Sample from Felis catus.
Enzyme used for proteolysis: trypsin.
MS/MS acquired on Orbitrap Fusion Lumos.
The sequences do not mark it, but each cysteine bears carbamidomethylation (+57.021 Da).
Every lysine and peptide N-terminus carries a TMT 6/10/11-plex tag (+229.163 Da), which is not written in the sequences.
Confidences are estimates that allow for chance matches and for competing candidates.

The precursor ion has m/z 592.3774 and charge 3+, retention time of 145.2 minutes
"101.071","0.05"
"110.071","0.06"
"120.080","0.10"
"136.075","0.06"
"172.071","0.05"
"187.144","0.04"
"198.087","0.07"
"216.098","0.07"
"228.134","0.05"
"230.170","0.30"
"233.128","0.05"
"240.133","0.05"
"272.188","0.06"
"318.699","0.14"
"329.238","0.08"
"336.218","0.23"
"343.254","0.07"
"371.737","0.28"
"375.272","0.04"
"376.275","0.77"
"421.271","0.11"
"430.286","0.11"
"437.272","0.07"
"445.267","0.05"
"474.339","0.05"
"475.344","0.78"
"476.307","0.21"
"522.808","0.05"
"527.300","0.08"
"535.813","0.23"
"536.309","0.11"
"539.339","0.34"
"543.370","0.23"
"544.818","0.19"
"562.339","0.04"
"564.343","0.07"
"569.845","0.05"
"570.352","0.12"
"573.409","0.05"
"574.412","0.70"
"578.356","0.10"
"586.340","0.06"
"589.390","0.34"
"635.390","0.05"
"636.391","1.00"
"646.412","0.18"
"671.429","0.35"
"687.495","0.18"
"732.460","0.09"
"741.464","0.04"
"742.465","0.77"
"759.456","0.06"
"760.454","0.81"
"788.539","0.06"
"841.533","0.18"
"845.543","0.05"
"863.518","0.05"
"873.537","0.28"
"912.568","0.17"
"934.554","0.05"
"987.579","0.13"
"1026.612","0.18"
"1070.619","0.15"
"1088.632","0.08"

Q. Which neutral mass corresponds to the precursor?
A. 1774.110 Da; that is (m/z − 1.00728) times 3.

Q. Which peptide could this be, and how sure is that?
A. VFIGNLNTLVVK
Certainty: near certain, 99%

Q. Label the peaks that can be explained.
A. 120.08 [Imm-F], 172.07 [internal GN], 198.09 [internal NT-H2O], 216.10 [internal NT], 228.13 [internal NL], 230.17 [whole tag], 329.24 [b1], 376.28 [y1], 475.34 [y2], 476.31 [b2], 574.41 [y3], 589.39 [b3], 646.41 [b4], 687.50 [y4], 732.46 [a5], 760.45 [b5], 788.54 [y5], 845.54 [a6], 873.54 [b6], 987.58 [b7], 1070.62 [b8-H2O], 1088.63 [b8]
Further peaks fit a co-eluting peptide: SLLQAVANLPYK (3+), giving 430.29 [b2], 539.34 [y2], 543.37 [b3], 636.39 [y3], 671.43 [b4], 742.47 [b5], 841.53 [b6], 863.52 [y5], 912.57 [b7], 934.55 [y6], 1026.61 [b8]